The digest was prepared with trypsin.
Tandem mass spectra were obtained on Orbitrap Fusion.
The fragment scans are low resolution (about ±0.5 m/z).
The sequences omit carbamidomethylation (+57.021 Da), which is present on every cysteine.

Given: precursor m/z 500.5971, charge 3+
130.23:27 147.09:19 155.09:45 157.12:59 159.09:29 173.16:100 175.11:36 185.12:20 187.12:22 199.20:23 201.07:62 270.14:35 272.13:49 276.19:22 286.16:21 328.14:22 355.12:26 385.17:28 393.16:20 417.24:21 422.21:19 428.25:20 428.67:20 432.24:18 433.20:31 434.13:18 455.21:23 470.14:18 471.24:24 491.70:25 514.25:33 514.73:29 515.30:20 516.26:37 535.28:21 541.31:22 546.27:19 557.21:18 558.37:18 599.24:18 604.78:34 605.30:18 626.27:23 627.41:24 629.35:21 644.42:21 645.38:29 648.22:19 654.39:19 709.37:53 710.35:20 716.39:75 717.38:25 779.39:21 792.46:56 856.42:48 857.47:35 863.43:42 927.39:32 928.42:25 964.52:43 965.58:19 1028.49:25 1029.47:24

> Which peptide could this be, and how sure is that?
AESALTAFSSIM(+15.99)KK
Estimated confidence: 0.99

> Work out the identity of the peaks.
| m/z | ion |
|---|---|
| 147.09 | y1 |
| 173.16 | a2 |
| 201.07 | b2 |
| 270.14 | b3-H2O |
| 422.21 | y3 |
| 428.67 | y7++ |
| 514.73 | y9++ |
| 535.28 | y4 |
| 605.30 | y5-NH3 |
| 626.27 | b7-H2O |
| 644.42 | b7 |
| 709.37 | y6 |
| 710.35 | y6 isotope |
| 856.42 | y7 |
| 927.39 | y8 |
| 1028.49 | y9 |